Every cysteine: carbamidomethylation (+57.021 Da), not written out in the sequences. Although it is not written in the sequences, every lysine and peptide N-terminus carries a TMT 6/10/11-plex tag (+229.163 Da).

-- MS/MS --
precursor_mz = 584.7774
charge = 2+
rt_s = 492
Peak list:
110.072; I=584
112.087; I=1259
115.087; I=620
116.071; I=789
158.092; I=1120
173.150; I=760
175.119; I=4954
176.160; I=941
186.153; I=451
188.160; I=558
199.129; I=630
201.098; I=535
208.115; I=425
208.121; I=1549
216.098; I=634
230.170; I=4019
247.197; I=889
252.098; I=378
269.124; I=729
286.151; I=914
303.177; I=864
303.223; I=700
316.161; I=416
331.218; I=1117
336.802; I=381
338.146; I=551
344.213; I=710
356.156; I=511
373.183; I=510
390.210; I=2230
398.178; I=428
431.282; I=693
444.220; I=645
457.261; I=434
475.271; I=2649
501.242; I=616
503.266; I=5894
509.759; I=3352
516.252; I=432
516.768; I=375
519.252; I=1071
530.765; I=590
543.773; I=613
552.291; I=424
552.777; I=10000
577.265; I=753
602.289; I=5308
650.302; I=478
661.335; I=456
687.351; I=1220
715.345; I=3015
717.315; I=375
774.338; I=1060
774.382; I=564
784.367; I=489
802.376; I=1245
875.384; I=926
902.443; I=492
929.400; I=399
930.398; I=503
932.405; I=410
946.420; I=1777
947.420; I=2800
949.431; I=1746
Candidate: TGDM(+15.99)ESQR
Assignment confidence: 0.99
Modifications: oxidation on M4 | Molecular formula: C42[13C]4H78N13[15N]O19S | Calculated monoisotopic mass: 1167.5393 Da | Precursor mass error: +0.8 ppm | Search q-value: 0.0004 | Protein match: Tubulin-specific chaperone C (TBCC, Q15814) | Location: 13-20 | Protein's organism: Homo sapiens | Precursor neutral mass: 1167.540 Da | Stretches of unproven order: G2-D3
Peak assignments:
  112.087 imm. R-NH3
  158.092 y1-NH3
  175.119 y1
  230.170 cleaved tag
  286.151 y2-NH3
  303.177 y2
  303.223 a1
  331.218 b1
  373.183 y3-NH3
  390.210 y3
  475.271 a3
  501.242 y4-H2O
  503.266 b3
  519.252 y4
  552.777 precursor-CH4SO++
  602.289 y5-CH4SO
  650.302 b4
  715.345 b5-CH4SO
  717.315 y6-CH4SO
  774.338 y7-CH4SO
  802.376 b6-CH4SO

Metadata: The biological material was derived from Homo sapiens. Conditions of this sample: run type: fraction series; material: cells; fraction: 1. enzyme=trypsin. Acquisition: HCD on Q Exactive HF.